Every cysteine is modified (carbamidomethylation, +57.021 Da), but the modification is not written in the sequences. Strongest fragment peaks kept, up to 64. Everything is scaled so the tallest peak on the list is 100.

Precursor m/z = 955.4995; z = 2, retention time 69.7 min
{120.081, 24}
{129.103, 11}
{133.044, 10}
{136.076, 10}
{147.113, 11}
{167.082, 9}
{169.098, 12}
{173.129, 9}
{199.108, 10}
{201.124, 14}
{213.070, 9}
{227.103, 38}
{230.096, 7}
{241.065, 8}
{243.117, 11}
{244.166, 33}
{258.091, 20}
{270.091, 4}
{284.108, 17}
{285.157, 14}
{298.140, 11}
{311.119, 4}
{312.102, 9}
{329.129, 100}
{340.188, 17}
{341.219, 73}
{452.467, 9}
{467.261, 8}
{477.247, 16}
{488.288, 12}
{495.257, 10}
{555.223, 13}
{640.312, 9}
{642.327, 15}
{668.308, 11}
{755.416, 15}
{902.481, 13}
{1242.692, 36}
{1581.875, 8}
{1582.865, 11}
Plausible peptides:
1. CPAPELPGGPSVFIFPPK, probable
Mass error: +1.9 ppm
Matched intensity: 71%
Bond coverage: 8 of 17
Species: Equus caballus
Residues whose order the peaks leave open: C1-P2, P4-E5, P7-I14
Ion assignments: b3 = 329.129 | y3 = 341.219 | int(PE) = 227.103 | y12 = 1242.692 | y2 = 244.166 | immonium F = 120.081 | b2 = 258.091 | int(PEL) = 340.188 | b5 = 555.223 | y4 = 488.288 | int(PA) = 169.098 | int(APE) = 298.140 | y1-H2O = 129.103 | b6 = 668.308 | y1 = 147.113 | a1 = 133.044 | int(PE-CO) = 199.108 | int(PGGPSV) = 495.257 | a6 = 640.312 | y15 = 1581.875 | a2 = 230.096 | b3-H2O = 311.119

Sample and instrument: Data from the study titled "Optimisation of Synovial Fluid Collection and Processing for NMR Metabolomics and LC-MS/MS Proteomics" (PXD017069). Derived from Equus caballus. Recorded for this sample: material: synovial fluid; digestion: Lys-C then trypsin. The digestion used trypsin. Instrument | Q Exactive.